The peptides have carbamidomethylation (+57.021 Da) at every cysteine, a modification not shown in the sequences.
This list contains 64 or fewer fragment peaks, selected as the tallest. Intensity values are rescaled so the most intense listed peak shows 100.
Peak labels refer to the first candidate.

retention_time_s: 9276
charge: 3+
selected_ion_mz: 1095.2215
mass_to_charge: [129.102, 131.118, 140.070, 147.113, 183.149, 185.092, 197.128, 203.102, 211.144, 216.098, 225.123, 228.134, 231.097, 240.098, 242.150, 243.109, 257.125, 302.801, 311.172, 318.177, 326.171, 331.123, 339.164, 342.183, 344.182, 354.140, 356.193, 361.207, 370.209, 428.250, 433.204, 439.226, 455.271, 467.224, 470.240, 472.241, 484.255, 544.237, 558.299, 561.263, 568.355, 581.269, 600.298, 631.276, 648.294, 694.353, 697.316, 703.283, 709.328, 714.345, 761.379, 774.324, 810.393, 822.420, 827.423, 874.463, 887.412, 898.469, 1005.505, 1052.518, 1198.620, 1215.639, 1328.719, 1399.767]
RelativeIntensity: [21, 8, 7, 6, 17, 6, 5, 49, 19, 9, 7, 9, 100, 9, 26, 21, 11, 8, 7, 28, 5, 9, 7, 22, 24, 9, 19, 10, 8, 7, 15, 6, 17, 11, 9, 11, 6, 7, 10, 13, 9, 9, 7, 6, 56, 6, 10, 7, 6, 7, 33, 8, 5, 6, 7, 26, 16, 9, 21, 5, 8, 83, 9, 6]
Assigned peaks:
- 147.113: y1 +K
- 318.177: y3 +GN
- 433.204: y4 +D
- 561.263: y5 +Q
- 648.294: y6 +S
- 761.379: y7 +L
- 874.463: y8 +L
- 1005.505: y9 +M
- 1215.639: y11 +PL
- 1328.719: y12 +L
- 1399.767: y13 +A
- 231.097: b2 +TE
- 344.182: b3 +L
- 472.241: b4 +Q
- 600.298: b5 +Q
- 714.345: b6 +N
- 827.423: b7 +I
- 129.102: y1-H2O
- 544.237: y5-NH3
- 1198.620: y11-NH3
- 326.171: b3-H2O
- 697.316: b6-NH3
- 810.393: b7-NH3
- 203.102: a2
- 183.149: internal-LP-CO
- 211.144: internal-LP
- 216.098: internal-SQ
- 228.134: internal-NI
- 242.150: internal-LQ
- 243.109: internal-QN
- 257.125: internal-QQ
- 331.123: internal-SQD
- 342.183: internal-PLM
- 356.193: internal-QNI
- 370.209: internal-LQQ
- 428.250: internal-KDAL
- 455.271: internal-LPLM
- 484.255: internal-LQQN
- 568.355: internal-PLMLL
Sequence: TELQQNINQISQDEKDALPLMLLSQDGNK - very strong, 99%
PTMs: none
Calculated monoisotopic mass: 3282.6402 Da
Mass error: +0.8 ppm
Backbone bonds with an ion: 17 of 28
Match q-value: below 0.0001
Protein: Exported protein (PMI1297, B4EVY8)
Observed mass: 3282.643 Da
Residues the ladder does not order: T1-E2, N8-D16, P19-L20, G27-N28

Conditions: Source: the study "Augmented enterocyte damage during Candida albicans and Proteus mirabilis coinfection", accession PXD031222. Species in the dataset: Candida albicans and Proteus mirabilis HI4320. The sample: strain: HI4320; medium: KBM cell culture medium; treatment: none (unconditioned medium); time: 5 h. Protease: trypsin. The instrument was Q Exactive HF.